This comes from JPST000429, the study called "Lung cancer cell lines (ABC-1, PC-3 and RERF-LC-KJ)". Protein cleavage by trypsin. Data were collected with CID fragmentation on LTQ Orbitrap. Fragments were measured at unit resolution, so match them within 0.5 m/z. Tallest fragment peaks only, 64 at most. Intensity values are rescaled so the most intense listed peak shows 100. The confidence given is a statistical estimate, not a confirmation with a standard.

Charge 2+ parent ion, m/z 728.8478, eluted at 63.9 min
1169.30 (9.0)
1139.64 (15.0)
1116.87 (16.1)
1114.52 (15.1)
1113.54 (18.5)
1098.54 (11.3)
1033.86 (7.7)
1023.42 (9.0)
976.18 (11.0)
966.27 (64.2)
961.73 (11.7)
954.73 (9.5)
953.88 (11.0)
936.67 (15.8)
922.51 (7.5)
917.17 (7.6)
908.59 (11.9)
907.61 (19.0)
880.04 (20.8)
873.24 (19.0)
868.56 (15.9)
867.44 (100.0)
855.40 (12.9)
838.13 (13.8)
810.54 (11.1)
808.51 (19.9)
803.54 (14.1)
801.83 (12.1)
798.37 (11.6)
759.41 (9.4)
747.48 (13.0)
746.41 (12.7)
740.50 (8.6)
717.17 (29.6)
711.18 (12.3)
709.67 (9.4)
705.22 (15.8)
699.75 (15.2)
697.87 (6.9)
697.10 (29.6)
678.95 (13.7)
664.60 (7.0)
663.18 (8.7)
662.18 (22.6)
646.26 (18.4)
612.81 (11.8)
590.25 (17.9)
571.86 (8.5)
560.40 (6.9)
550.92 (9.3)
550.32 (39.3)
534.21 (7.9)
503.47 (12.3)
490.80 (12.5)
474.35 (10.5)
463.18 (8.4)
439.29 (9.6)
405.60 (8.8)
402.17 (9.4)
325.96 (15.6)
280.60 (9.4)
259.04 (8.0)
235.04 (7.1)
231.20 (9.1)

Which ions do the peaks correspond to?
463.18 [a(4)+] | 550.32 [y(4)+] | 590.25 [b(5)+] | 810.54 [y(6)+] | 867.44 [y(7)+] | 868.56 [y(7)+ 13C] | 966.27 [y(8)+] | 1113.54 [y(9)+] | 1114.52 [y(9)+ 13C]

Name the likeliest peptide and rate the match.
VDEFVGM[Oxidation]LDM[Oxidation]LR (0.99)

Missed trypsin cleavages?
Count: 0.